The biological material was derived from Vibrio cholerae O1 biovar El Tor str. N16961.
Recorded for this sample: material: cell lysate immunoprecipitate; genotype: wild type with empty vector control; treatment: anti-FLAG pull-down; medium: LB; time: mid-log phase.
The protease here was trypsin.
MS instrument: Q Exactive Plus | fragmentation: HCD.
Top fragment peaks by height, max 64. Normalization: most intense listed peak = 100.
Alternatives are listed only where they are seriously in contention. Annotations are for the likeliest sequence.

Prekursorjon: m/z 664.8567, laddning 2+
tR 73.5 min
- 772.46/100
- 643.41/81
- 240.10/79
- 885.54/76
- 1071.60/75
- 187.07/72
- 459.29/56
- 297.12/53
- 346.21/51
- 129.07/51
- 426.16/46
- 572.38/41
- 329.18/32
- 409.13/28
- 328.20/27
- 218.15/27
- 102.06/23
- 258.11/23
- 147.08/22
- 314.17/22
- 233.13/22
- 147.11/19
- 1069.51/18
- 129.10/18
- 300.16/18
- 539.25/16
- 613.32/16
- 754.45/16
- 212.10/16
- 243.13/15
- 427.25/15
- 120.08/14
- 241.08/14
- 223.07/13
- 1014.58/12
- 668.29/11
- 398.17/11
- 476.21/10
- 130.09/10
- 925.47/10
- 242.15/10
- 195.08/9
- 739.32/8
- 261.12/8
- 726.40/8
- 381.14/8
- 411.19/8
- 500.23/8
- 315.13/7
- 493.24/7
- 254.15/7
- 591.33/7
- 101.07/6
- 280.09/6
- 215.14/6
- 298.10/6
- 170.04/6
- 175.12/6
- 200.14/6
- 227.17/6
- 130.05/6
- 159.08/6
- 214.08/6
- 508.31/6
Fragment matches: 147.11 y1, 218.15 y2, 346.21 y3, 459.29 y4, 572.38 y5, 643.41 y6, 772.46 y7, 885.54 y8, 1014.58 y9, 1071.60 y10, 258.11 b2, 315.13 b3, 129.10 y1-H2O, 130.09 y1-NH3, 200.14 y2-H2O, 328.20 y3-H2O, 329.18 y3-NH3, 754.45 y7-H2O, 591.33 y11-H2O 2+, 240.10 b2-H2O, 241.08 b2-NH3, 297.12 b3-H2O, 426.16 b4-H2O, 539.25 b5-H2O, 668.29 b6-H2O, 739.32 b7-H2O, 102.06 a1, 159.08 internal-GE-CO, 187.07 internal-GE, 215.14 internal-EL-CO, 227.17 internal-LI, 242.15 internal-IQ, 243.13 internal-EL, 300.16 internal-GEL, 314.17 internal-LEA, 427.25 internal-LEAL, 101.07 imm Q
Peptide candidates: {"EQGELEALIQAK": 0.99}
Molecular formula: C57H97N15O21 | Calculated monoisotopic mass: 1327.6983 Da | Intensity explained: 77% | Bonds covered: 10 of 11 | From protein: Energy-dependent translational throttle protein EttA (ettA, Q9KU31) | Protein positions: 124-135 | Taxon: Vibrio cholerae | Neutral mass: 1327.699 Da